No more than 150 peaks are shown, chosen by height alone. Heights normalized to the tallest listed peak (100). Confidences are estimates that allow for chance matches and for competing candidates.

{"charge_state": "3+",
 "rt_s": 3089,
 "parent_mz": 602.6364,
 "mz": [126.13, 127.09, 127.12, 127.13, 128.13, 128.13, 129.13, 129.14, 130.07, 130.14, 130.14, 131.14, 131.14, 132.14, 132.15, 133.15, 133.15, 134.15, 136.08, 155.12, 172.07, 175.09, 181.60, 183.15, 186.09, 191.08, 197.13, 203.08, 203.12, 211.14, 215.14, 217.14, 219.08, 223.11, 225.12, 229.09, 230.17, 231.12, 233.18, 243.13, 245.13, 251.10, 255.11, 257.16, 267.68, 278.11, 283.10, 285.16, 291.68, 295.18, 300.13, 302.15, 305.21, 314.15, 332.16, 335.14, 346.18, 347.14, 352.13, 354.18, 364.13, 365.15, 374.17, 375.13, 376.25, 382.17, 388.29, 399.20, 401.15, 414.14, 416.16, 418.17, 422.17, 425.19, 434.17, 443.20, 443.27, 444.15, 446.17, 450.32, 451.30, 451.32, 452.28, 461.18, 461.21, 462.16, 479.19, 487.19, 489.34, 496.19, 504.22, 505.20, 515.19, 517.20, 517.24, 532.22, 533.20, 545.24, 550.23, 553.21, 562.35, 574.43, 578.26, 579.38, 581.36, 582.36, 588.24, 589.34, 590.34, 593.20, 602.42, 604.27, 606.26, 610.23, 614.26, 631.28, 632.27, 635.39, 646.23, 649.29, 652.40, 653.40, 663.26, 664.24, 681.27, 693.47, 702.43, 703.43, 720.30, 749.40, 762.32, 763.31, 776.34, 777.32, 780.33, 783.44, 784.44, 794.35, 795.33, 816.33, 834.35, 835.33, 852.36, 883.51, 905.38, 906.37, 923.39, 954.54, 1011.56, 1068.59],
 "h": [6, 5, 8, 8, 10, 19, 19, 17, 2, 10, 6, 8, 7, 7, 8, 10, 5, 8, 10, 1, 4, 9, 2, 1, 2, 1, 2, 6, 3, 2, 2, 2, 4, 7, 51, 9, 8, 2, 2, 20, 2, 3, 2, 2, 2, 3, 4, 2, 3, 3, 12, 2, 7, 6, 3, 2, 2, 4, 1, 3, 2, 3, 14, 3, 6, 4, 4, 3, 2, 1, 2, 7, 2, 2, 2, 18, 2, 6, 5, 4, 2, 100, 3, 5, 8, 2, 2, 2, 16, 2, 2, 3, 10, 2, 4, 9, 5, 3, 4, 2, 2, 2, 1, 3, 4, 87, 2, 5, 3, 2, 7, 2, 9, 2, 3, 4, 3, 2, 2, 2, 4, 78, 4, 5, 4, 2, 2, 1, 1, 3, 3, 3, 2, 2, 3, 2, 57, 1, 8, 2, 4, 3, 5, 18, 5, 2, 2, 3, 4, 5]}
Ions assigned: 126.13 [tag reporter], 127.12 [tag reporter], 127.13 [tag reporter], 128.13 [tag reporter], 128.13 [tag reporter], 129.13 [tag reporter], 129.14 [tag reporter], 130.14 [tag reporter], 130.14 [tag reporter], 131.14 [tag reporter], 131.14 [tag reporter], 132.14 [tag reporter], 132.15 [tag reporter], 133.15 [tag reporter], 133.15 [tag reporter], 134.15 [tag reporter], 136.08 [immonium Y], 172.07 [int(NG)], 175.09 [int(MA-CO)], 186.09 [int(GGA)], 191.08 [int(MS-CO)], 203.08 [int(MA)], 203.12 [int(VM-CO)], 215.14 [a2], 217.14 [int(IM-CO)], 219.08 [int(MS)], 223.11 [int(SY-CO)], 225.12 [b2-H2O], 229.09 [int(NGG)], 231.12 [int(VM)], 243.13 [b2], 245.13 [int(IM)], 251.10 [int(SY)], 278.11 [int(YN)], 285.16 [int(GGAV)], 291.68 [y2^2], 300.13 [int(NGGA)], 302.15 [int(AVM)], 305.21 [intact tag], 314.15 [int(IMS-H2O)], 332.16 [int(IMS)], 335.14 [int(YNG)], 346.18 [a3], 347.14 [int(SYN-H2O)], 365.15 [int(SYN)], 374.17 [b3], 422.17 [int(SYNG)], 443.20 [b4-H2O], 451.32 [y1], 461.21 [b4], 496.19 [int(MSYN)], 582.36 [y2], 606.26 [b5-H2O], 635.39 [y3-H2O], 653.40 [y3], 720.30 [b6-H2O], 777.32 [b7-H2O], 784.44 [y4], 795.33 [b7], 834.35 [b8-H2O], 835.33 [b8-NH3], 852.36 [b8], 883.51 [y5], 905.38 [b9-H2O], 906.37 [b9-NH3], 923.39 [b9], 954.54 [y6], 1011.56 [y7], 1068.59 [y8]
Top candidate: (+42.01)-SIMSYNGGAVMAMK(+304.21), 99%
Molecular formula: C71[13C]7H129N17[15N]2O23S3 | Mass error: +1.5 ppm | Matched intensity: 75% | Source protein: Proteasome subunit beta type-3 (Psmb3, Q9R1P1) | Protein's organism: Mus musculus | Residues whose order the peaks leave open: S1-I2, Y5-N6

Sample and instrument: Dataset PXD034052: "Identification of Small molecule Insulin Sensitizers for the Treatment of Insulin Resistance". Source organism: Mus musculus. Sample conditions: multiplex: pooled TMTpro-16plex channels of mixed experimental conditions. Protease for the digest: trypsin. For these measurements the instrument was Orbitrap Eclipse and fragmentation was done by HCD.